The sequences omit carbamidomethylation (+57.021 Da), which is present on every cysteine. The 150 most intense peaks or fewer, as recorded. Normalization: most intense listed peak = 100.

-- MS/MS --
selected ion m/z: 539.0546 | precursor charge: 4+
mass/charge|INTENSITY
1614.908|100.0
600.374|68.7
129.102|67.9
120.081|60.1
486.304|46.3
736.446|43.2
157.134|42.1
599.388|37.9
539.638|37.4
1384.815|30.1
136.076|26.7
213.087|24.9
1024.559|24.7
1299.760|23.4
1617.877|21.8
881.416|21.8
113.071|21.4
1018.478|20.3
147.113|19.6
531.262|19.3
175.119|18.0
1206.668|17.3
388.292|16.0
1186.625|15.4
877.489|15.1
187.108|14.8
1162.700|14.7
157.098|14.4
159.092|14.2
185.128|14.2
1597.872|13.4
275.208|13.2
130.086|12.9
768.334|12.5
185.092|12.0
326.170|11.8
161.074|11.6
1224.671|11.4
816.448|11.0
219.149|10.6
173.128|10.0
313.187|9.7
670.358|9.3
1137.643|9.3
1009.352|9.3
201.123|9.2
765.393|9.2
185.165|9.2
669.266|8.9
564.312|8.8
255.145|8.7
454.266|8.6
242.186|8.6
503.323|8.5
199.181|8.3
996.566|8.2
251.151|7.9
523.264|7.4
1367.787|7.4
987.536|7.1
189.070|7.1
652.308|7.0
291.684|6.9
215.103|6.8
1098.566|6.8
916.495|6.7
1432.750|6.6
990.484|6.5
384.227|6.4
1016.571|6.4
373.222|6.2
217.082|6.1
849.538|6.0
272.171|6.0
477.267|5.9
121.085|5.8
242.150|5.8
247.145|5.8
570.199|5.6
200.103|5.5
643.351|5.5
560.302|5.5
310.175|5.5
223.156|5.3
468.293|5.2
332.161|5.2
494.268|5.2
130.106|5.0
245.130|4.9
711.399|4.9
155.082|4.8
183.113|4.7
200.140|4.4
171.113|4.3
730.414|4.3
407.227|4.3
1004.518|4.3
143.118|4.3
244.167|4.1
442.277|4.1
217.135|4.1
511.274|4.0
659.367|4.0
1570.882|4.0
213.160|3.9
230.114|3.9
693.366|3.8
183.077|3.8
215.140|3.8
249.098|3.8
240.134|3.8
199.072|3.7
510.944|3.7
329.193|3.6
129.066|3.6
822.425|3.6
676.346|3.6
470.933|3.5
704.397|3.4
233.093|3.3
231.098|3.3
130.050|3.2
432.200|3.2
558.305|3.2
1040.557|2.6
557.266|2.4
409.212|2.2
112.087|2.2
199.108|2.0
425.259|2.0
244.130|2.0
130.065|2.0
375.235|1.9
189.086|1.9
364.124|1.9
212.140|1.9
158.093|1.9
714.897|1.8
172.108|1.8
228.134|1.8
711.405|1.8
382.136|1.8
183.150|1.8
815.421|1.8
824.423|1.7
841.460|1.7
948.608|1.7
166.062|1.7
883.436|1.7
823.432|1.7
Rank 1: ALQALKDHFLSLSEPDIKK
Est. probability: 99%
Close rivals: n/a
PTMs: none | Monoisotopic mass: 2152.1892 Da | Intensity explained: 31% | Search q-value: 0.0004 | Source protein: Inosine triphosphate pyrophosphatase (v1g163483, A7RWC9) | Location: 177-195 | Organism: Nematostella vectensis
Marked peaks: 120.081 immonium F, 121.085 immonium F iso1, 129.102 y1-18, 130.086 y1-17, 147.113 y1, 157.134 a2, 185.128 b2, 275.208 y2, 291.684 y5-18^2, 313.187 b3, 326.170 int. PDI, 384.227 b4, 388.292 y3, 454.266 int. PDIK, 503.323 y4, 600.374 y5, 711.399 y6-18, 816.448 y7, 877.489 b8, 996.566 a9, 1016.571 y9, 1024.559 b9, 1137.643 b10, 1206.668 b11-18, 1224.671 b11

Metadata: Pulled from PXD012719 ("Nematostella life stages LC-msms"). Biological source: Nematostella vectensis. The peptides result from digestion with trypsin. The instrument used was Q Exactive. Fragments with a clear isotope pattern were recalculated as singly charged ions.